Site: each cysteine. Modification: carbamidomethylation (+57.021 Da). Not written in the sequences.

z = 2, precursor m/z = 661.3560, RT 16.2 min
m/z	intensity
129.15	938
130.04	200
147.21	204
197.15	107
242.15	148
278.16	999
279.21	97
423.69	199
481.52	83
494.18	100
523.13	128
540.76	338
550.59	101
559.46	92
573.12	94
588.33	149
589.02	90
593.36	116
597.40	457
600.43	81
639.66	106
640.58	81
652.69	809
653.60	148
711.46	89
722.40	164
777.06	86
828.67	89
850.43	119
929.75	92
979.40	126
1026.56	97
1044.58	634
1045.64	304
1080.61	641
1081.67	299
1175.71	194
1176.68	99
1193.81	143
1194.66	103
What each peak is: 147.21 -> y1 +K | 278.16 -> y2 +M | 494.18 -> y4 +TD | 593.36 -> y5 +V | 722.40 -> y6 +E | 850.43 -> y7 +K | 979.40 -> y8 +E | 1080.61 -> y9 +T | 540.76 -> y9^2 | 1193.81 -> y10 +L | 597.40 -> y10^2 | 242.15 -> b2 +KL | 600.43 -> b5 +TEK | 828.67 -> b7 +EV | 1044.58 -> b9 +TD | 1175.71 -> b10 +M | 129.15 -> y1-H2O | 711.46 -> b6-H2O | 1026.56 -> b9-H2O | 588.33 -> b10^2 or y10-H2O^2 | 652.69 -> precursor-H2O^2 | 1045.64 -> b9 13C | 1081.67 -> y9 13C | 1194.66 -> y10 13C
First choice: KLTEKEVTDMK [very high]
Chemical formula: C56H100N14O20S | Explained intensity: 80% | Backbone bonds with an ion: 9 of 10 | Source protein: Ubiquinol-cytochrome c reductase iron-sulfur subunit (petA, A0A1S1PAB1) | Observed mass: 1320.697 Da | Order not fixed by the main ion series: T8-D9

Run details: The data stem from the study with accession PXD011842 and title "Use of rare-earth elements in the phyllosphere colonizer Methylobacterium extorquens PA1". The sample is from Methylorubrum extorquens PA1. Recorded for this sample: strain: PA1; material: bacterial cells; setting: in planta (Arabidopsis thaliana phyllosphere). Protein cleavage by trypsin. Tandem mass spectra were obtained on Orbitrap Fusion by means of HCD fragmentation. Fragment tolerance: 0.5 m/z.